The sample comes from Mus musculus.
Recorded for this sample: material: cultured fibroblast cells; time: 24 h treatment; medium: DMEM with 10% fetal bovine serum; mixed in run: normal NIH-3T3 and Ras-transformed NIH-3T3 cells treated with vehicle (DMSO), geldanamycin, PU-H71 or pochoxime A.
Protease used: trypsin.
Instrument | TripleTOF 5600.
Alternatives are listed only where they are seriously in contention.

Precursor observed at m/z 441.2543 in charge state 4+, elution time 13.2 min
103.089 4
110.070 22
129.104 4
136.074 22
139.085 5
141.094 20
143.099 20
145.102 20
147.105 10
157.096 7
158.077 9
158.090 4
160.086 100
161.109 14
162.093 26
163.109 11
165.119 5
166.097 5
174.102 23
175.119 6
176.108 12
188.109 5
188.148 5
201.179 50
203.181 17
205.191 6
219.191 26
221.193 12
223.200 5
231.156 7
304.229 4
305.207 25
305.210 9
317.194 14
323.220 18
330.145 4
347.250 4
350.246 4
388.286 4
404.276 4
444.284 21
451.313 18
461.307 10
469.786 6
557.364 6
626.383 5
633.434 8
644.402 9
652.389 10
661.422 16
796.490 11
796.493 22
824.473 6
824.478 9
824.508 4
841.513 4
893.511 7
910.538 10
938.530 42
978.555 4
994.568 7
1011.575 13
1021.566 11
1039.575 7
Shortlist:
1. (+304.21)-RLSYNTASNK(+304.21) (0.99)
Modifications: an iTRAQ 8-plex tag on the N-terminus and an iTRAQ 8-plex tag on K10; Calculated monoisotopic mass: 1760.9995 Da; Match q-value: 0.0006; From protein: Large ribosomal subunit protein eL34 (Rpl34, Q9D1R9); Position in protein: 10-19; Taxon: Mus musculus; Measured neutral mass: 1760.988 Da; Order taken from the database: L2-S3, Y4-N5, S8-N9
Peak labels: immonium Y (136.074); b1 2+ (231.156); intact tag (305.210); y1 (451.313); b1 (461.307); b2-NH3 (557.364); a3 (633.434); b3-NH3 (644.402); y3 (652.389); b3 (661.422); y5 (824.478); a5 (910.538); b5 (938.530); a6 (1011.575); b6-H2O (1021.566); b6 (1039.575)